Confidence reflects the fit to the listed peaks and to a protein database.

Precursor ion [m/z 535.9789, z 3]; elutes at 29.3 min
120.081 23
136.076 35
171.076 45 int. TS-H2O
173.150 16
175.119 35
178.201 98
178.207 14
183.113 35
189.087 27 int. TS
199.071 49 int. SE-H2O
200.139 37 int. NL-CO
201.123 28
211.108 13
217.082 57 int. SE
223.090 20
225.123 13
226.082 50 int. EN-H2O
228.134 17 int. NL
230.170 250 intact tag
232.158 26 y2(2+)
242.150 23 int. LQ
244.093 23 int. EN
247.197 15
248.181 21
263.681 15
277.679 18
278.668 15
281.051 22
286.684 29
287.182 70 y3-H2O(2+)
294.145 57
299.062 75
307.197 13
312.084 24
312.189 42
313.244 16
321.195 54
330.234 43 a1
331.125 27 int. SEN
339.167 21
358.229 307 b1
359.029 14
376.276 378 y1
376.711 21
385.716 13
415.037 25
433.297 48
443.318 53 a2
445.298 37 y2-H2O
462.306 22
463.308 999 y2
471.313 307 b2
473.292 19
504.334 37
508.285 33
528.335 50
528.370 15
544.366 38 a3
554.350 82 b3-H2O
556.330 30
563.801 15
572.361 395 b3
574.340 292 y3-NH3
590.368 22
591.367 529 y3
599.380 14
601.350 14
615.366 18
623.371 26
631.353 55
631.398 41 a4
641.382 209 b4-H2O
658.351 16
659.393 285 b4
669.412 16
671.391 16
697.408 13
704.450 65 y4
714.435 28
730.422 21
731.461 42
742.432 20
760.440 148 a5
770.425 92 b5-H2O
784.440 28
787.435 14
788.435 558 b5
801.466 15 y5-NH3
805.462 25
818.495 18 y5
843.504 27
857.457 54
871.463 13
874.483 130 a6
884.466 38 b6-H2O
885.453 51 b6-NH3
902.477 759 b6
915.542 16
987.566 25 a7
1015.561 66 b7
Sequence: [TMT6plex]-QLTSENLQSK[TMT6plex]
ID confidence: secure
Calculated mass: 1604.9139 Da; From protein: Electron transfer flavoprotein-ubiquinone oxidoreductase, mitochondrial (Etfdh, Q921G7); Protein positions: 416-425; Taxon: Mus musculus; Observed mass: 1604.915 Da; Order taken from the database: none

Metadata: The sample is from Mus musculus. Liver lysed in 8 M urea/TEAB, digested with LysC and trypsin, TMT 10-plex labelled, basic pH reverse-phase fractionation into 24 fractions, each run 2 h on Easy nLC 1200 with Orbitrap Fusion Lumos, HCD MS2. The protease here was trypsin. MS instrument: Orbitrap Fusion Lumos | fragmentation: HCD.